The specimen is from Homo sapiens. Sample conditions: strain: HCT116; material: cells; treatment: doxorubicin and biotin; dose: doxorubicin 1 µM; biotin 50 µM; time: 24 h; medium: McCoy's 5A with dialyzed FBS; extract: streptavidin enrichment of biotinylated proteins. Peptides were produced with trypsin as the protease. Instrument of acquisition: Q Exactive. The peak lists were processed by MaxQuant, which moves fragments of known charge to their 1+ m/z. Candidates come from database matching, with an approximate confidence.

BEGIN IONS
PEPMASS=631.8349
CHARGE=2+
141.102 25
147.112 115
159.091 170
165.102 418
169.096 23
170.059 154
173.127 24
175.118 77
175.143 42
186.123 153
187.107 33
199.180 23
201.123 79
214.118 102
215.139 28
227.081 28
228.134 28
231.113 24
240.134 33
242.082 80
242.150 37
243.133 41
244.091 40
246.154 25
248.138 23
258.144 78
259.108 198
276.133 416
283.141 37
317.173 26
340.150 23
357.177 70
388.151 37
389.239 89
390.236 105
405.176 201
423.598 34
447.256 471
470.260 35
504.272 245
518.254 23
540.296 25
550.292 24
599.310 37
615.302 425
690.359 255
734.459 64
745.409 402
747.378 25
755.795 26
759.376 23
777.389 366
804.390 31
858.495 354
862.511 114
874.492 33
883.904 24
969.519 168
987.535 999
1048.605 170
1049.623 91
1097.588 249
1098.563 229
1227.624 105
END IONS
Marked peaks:
ion	m/z
y1 +K	147.112
y3 +LE	389.239
y4 +D	504.272
y6 +LQ	745.409
y7 +L	858.495
y8 +E	987.535
b2 +FQ	276.133
b3 +E	405.176
b4 +L	518.254
y2-H2O	258.144
y5-NH3	615.302
y9-H2O	1097.588
b2-NH3	259.108
b3-NH3	388.151
b8-H2O	969.519
b9-H2O	1098.563
a2	248.138
int(EL-CO)	215.139
int(LQ)	242.150
int(EL)	243.133
int(QD)	244.091
int(LQD)	357.177
int(LLQD)	470.260
Call: FQELLQDLEK
Posterior probability: 0.99
Modifications: none
Molecular formula: C57H91N13O19
Error: -0.1 ppm
Intensity explained: 55%
Cleavages seen: 6 of 9
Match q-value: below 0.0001
Protein match: Large ribosomal subunit protein mL64 (GADD45GIP1, Q8TAE8)
Location: 175-184
Protein's organism: Homo sapiens